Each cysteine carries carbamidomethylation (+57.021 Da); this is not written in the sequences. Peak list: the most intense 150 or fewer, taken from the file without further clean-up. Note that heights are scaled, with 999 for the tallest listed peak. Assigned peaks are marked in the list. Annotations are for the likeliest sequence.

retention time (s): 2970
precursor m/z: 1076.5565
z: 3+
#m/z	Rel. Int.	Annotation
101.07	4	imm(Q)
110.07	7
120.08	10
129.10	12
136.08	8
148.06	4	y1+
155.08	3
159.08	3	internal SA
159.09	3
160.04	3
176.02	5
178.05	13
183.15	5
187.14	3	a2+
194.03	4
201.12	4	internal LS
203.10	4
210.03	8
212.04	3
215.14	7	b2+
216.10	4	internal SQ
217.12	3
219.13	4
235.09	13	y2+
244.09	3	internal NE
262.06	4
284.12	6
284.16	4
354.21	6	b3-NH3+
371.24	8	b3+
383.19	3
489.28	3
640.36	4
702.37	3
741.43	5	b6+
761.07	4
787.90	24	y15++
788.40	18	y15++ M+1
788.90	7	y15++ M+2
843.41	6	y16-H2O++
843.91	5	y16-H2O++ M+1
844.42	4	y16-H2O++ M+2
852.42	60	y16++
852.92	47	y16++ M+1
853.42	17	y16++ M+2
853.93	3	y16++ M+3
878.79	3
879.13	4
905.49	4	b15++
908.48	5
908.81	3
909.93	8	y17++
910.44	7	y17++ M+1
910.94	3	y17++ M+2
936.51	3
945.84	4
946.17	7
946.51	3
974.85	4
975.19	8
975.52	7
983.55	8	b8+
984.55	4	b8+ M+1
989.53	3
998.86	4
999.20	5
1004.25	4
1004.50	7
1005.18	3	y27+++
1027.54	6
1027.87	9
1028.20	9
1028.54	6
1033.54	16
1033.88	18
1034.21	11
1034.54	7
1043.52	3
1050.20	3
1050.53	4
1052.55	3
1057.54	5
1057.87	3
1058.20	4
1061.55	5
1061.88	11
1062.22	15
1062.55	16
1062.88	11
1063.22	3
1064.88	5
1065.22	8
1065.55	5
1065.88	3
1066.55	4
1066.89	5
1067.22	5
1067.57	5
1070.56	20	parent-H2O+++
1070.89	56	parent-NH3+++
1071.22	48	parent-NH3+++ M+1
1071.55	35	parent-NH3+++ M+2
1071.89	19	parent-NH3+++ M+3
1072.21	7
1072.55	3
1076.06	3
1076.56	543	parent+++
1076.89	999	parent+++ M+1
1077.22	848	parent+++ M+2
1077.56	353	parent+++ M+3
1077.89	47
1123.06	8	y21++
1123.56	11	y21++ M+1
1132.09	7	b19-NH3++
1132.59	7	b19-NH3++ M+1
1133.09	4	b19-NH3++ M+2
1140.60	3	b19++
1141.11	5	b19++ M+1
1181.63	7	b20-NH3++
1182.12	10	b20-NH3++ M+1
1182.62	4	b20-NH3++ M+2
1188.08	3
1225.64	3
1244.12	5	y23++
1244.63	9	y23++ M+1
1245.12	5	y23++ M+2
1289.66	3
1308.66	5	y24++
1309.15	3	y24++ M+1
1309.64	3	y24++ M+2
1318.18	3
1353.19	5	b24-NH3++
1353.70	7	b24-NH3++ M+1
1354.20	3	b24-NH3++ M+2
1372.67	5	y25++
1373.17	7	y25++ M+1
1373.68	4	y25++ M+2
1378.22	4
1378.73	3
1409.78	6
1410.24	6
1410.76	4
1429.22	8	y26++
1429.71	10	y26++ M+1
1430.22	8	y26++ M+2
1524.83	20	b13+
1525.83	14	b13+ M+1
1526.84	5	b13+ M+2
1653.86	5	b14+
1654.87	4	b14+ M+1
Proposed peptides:
* LTRIQELEALLEDERRANEVSQGALSASE (prob. 99%)
Modified residues: none; Elemental formula: C134H227N41O51; Calculated mass: 3226.6430 Da; Precursor error: +1.5 ppm; Cleavages seen: 13 of 28; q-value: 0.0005; Precursor neutral mass: 3226.648 Da

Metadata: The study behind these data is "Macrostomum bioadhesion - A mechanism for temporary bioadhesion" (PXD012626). organism=Macrostomum lignano. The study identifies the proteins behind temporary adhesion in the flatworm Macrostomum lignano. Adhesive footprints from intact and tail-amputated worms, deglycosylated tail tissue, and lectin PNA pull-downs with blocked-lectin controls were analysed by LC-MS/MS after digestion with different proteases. The sample: strain: DV1; material: tail tissue; extract: deglycosylated. Digestion: Lys-N. Acquired on Q Exactive with HCD.